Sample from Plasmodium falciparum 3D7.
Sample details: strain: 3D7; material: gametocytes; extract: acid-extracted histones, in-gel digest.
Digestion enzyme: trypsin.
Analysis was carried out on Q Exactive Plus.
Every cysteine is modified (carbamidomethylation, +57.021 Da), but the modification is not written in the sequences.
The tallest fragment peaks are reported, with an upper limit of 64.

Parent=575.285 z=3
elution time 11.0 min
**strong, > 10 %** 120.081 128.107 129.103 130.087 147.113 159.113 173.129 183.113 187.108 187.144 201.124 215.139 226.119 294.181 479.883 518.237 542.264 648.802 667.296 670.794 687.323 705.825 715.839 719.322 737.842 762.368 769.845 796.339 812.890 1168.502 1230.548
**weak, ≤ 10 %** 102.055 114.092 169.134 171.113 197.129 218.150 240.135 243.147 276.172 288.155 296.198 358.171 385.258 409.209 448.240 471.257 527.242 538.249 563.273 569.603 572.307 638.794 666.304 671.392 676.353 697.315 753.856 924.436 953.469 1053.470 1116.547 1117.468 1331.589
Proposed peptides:
* VTLNKDEKEEEDFK (0.99)
Monoisotopic mass: 1722.8312 Da | Cleavages seen: 13 of 13 | From protein: Gametocyte surface protein P230 (PFS230, P68874) | Species: Plasmodium falciparum | Observed mass: 1722.833 Da | Residues the ladder does not order: none
Annotation: immonium E 102.055, immonium F 120.081, y1-H2O 129.103, y1-NH3 130.087, y1 147.113, a2 173.129, b2-H2O 183.113, internal TL-CO 187.144, internal TL-H2O 197.129, b2 201.124, internal TL 215.139, internal NK 243.147, y2-H2O 276.172, y2 294.181, b3-H2O 296.198, internal NKD 358.171, y3 409.209, internal LNKD 471.257, y8-H2O^2 518.237, y8^2 527.242, y4 538.249, y13^3 542.264, y10^2 648.802, y5 667.296, y11-NH3^2 697.315, y11^2 705.825, b12^2 715.839, y12-NH3^2 753.856, y12^2 762.368, y6 796.339, y13^2 812.890, y7 924.436, y8 1053.470, y9 1168.502